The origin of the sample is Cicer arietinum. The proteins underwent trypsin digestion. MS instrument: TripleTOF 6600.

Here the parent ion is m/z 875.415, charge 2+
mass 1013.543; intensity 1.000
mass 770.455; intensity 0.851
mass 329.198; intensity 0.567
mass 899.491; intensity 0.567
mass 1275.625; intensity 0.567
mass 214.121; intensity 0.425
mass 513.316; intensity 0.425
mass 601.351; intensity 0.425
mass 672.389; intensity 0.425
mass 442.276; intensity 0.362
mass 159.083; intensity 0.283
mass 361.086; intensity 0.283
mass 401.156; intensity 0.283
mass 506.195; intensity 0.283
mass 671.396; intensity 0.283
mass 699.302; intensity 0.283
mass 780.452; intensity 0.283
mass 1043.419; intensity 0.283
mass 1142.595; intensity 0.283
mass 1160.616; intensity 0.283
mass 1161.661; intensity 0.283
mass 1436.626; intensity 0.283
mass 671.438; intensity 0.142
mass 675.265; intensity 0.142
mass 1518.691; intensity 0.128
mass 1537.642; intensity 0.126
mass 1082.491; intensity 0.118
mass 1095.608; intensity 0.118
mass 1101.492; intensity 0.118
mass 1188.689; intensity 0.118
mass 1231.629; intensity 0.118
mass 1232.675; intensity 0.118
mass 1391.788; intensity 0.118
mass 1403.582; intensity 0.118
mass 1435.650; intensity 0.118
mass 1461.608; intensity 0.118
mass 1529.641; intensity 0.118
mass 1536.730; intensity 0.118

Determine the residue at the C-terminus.
R, arginine.

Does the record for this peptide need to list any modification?
Yes, list carbamidomethylation on C4.

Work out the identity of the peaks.
b2: 214.121
y3: 329.198
y4: 442.276
y5: 513.316
y7: 671.396
y8: 770.455
y9: 899.491
y10: 1013.543
y11-H2O: 1142.595
y11: 1160.616
y12: 1275.625
y13: 1435.650
b14-NH3: 1461.608
y14-H2O: 1518.691
y14: 1536.730

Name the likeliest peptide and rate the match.
VNTC[Carbamidomethyl]DFNEVASAIGPR
Certainty: very strong, 99%
Close rivals: none

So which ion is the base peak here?
The annotation at m/z 1013.543 is y10, which stands for the last 10 residues (NEVASAIGPR), charge 1+.